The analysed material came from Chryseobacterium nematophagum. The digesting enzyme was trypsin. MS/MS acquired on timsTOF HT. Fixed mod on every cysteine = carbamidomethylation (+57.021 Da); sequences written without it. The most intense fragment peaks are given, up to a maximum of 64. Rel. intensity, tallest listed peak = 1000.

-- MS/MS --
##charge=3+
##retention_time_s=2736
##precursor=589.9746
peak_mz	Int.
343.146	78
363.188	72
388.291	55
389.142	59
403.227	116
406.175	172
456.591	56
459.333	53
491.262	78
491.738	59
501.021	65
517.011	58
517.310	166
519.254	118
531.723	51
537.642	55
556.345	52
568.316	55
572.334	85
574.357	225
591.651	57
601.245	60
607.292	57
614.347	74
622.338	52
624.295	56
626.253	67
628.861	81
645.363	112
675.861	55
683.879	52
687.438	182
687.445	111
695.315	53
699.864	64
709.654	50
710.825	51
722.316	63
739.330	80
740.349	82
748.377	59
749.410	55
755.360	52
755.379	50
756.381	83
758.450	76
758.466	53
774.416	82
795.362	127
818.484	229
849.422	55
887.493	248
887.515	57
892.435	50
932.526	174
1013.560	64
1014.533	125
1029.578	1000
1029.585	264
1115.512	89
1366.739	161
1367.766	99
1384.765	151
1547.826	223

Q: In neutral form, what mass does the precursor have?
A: From (m/z − 1.00728) × 3 we get 1766.902 Da.

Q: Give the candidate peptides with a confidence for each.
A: GYYQNIPNMIDALKK (0.99)

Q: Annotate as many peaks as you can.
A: 343.146 = internal PNM; 388.291 = y3; 406.175 = internal YQN; 459.333 = y4; 519.254 = internal YQNI; 556.345 = y5-H2O; 574.357 = y5; 626.253 = b5; 628.861 = y11 2+; 683.879 = y12-H2O 2+; 687.438 = y6; 722.316 = b6-NH3; 774.416 = y13 2+; 818.484 = y7; 932.526 = y8; 1029.578 = y9; 1366.739 = y12-H2O; 1384.765 = y12; 1547.826 = y13